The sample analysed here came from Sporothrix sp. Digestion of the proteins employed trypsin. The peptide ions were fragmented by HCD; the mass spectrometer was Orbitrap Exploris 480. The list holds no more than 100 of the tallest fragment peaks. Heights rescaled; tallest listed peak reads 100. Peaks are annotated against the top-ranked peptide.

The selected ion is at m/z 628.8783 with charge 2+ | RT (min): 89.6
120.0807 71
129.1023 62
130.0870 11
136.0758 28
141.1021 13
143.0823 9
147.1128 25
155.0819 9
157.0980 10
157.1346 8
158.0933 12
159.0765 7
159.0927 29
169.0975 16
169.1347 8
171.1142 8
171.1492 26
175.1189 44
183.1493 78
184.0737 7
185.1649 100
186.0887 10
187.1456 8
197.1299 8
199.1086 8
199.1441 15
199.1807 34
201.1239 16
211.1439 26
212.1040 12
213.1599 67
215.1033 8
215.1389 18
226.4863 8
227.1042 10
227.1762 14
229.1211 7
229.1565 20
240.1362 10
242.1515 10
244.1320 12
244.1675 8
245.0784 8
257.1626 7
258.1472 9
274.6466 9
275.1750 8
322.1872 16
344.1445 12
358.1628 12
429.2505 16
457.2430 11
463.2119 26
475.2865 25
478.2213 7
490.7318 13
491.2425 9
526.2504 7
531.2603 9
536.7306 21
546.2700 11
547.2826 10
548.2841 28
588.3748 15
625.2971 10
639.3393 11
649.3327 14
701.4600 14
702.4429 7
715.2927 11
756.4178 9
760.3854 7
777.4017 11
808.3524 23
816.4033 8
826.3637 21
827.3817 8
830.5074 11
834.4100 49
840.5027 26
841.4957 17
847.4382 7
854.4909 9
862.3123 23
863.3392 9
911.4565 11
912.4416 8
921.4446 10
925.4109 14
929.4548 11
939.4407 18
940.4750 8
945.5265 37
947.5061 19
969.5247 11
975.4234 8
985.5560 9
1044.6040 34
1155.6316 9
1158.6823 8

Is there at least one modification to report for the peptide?
Nope.

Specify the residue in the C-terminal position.
Lysine (K)

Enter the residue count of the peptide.
It has 11 residues.

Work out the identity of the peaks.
[(129.1023, "y1-18"), (130.0870, "y1-17"), (147.1128, "y1"), (185.1649, "a2"), (213.1599, "b2"), (257.1626, "y2-18"), (258.1472, "y2-17"), (275.1750, "y2"), (344.1445, "int. VDE"), (358.1628, "int. DEL"), (475.2865, "y4"), (588.3748, "y5"), (701.4600, "y6"), (830.5074, "y7"), (945.5265, "y8"), (1044.6040, "y9")]

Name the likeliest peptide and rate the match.
VLVDELISLQK [0.99]

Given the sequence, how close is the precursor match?
The m/z calculates to 628.8767, so the error is +2.6 ppm.

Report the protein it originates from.
Transcription factor (SKN7, A0ABP0CLF4, Sporothrix eucalyptigena), residues 171 to 181.